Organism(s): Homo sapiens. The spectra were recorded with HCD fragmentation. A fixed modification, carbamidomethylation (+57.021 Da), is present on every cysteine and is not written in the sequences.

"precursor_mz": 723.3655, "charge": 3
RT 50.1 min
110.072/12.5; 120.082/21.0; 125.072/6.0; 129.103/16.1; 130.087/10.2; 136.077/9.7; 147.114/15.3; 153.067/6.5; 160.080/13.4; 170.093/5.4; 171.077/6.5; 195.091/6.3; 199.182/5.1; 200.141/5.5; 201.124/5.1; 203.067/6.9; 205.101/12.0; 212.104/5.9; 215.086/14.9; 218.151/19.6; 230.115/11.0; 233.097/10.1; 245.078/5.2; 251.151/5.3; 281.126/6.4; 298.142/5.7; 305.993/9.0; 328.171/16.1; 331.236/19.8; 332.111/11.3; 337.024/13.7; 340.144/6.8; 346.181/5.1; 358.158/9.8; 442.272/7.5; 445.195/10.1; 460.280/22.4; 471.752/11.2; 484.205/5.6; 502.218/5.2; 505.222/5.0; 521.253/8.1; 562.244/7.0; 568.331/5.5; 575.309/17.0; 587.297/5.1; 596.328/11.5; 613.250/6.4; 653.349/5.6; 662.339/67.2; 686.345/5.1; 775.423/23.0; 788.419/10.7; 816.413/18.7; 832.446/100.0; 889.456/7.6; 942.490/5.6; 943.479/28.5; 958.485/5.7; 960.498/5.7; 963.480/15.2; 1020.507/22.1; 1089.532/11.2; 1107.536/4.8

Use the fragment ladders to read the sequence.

The precursor appears at m/z 723.3655 with charge 3+; its neutral mass is 2167.075 Da.

y series (read from the C-terminus; start 19.018, water plus a proton):
y1 147.114: +128.096 = K
y2 218.151: +71.037 = A
y3 331.236: +113.085 = L/I
y4 460.280: +129.044 = E
y5 575.309: +115.029 = D
y6 662.339: +87.030 = S
y7 775.423: +113.084 = L/I
y8 832.446: +57.023 = G
y9 960.498: +128.052 = Q
Delta (MH+ - last y): 1207.58 = an unread stretch

Here is the b series, read from the N-terminus and starting from a proton (1.007):
b2 233.097: +232.090 = maybe M + T; order not shown
b3 346.181: +113.084 = L/I
b5 596.328: +250.147 = maybe H + L/I; order not shown
b6 653.349: +57.021 = G
b7 816.413: +163.064 = Y
b8 963.480: +147.067 = F
b9 1020.507: +57.027 = G
b10 1107.536: +87.029 = S

Joining the ladders at b 1107.536 and y 960.498: 101.06 = T

From these steps alone: [232.090]L[250.147]GYFGSTQGLSDELAK. L stands for leucine or isoleucine, which have the same mass.

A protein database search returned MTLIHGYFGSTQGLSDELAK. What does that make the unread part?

232.090: MT, 232.088 by calculation
250.147: IH, 250.143 by calculation
Peptide mass: 2167.062 Da (calculated).

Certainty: secure, 99%
Annotated peaks:
- Imm-H, 110.072
- Imm-F, 120.082
- y1-18, 129.103
- y1-17, 130.087
- Imm-Y, 136.077
- y1, 147.114
- y2-18, 200.141
- y2-17, 201.124
- internal-SD, 203.067
- a2, 205.101
- internal-TQ-18, 212.104
- b2-18, 215.086
- y2, 218.151
- internal-TQ, 230.115
- b2, 233.097
- internal-DE, 245.078
- internal-IH, 251.151
- b3-18, 328.171
- y3, 331.236
- internal-SDE, 332.111
- b3, 346.181
- y4-18, 442.272
- internal-LSDE, 445.195
- y4, 460.280
- y9-18(2+), 471.752
- internal-HGYF, 505.222
- a5, 568.331
- y5, 575.309
- b5, 596.328
- b6, 653.349
- y6, 662.339
- y7, 775.423
- a7, 788.419
- b7, 816.413
- y8, 832.446
- y9-18, 942.490
- y9-17, 943.479
- y9, 960.498
- b8, 963.480
- b9, 1020.507
- b10-18, 1089.532
- b10, 1107.536